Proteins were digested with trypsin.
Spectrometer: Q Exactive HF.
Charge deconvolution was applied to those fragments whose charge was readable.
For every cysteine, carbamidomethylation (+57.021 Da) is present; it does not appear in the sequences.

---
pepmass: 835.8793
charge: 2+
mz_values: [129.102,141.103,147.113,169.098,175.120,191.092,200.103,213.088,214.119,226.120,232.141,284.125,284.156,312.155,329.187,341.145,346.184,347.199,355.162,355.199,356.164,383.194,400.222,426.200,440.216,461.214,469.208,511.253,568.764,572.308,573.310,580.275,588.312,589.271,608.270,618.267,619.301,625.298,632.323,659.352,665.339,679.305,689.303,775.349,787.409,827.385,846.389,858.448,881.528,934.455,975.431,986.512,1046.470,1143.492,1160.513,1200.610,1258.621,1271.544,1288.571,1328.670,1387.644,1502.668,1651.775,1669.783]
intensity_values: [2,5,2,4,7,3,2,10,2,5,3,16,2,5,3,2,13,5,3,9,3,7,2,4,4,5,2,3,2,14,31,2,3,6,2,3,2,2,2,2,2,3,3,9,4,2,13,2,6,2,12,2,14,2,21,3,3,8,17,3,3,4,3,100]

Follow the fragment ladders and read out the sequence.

Precursor neutral mass is 1669.744 Da (m/z 835.8793, charge state 2+).

The y ladder begins at 19.018 (water plus a proton) and is read from the C-terminus:
y1 175.120: +156.102 = R
y3 346.184: +171.064 = a gap that fits G + N (order open)
y4 461.214: +115.030 = D
y5 589.271: +128.057 = Q
y6 775.349: +186.078 = W
y7 846.389: +71.040 = A
y8 975.431: +129.042 = E
y9 1046.470: +71.039 = A
y10 1160.513: +114.043 = N
y11 1288.571: +128.058 = Q
y12 1387.644: +99.073 = V
y13 1502.668: +115.024 = D
Step from the last y ion to MH+: 168.08 = a gap that fits A + P (order open)

With a proton (1.007) as the starting point, the b ladder from the N-terminus reads:
b2 169.098: +168.091 = a gap that fits A + P (order open)
b3 284.125: +115.027 = D
b4 383.194: +99.069 = V
b5 511.253: +128.059 = Q
b6 625.298: +114.045 = N

These singly charged ions give only part of the sequence: (168.091 Da)DVQNAEAWQD(171.064 Da)R.

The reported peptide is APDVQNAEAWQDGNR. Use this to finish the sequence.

- AP: calculated 168.090, observed 168.091
- GN: calculated 171.064, observed 171.064
Total: 1669.744 Da calculated, 1669.744 Da from the precursor.

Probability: 99%
Peak assignments: 175.12 [y1 +R]; 346.18 [y3 +GN]; 461.21 [y4 +D]; 589.27 [y5 +Q]; 775.35 [y6 +W]; 846.39 [y7 +A]; 975.43 [y8 +E]; 1046.47 [y9 +A]; 1160.51 [y10 +N]; 1288.57 [y11 +Q]; 1387.64 [y12 +V]; 1502.67 [y13 +D]; 169.10 [b2 +AP]; 284.13 [b3 +D]; 383.19 [b4 +V]; 511.25 [b5 +Q]; 625.30 [b6 +N]; 1143.49 [y10-NH3]; 1271.54 [y11-NH3]; 608.27 [b6-NH3]; 679.31 [b7-NH3]; 141.10 [a2]; 355.20 [a4]; 213.09 [PD internal]; 312.16 [PDV internal]; 440.22 [PDVQ internal]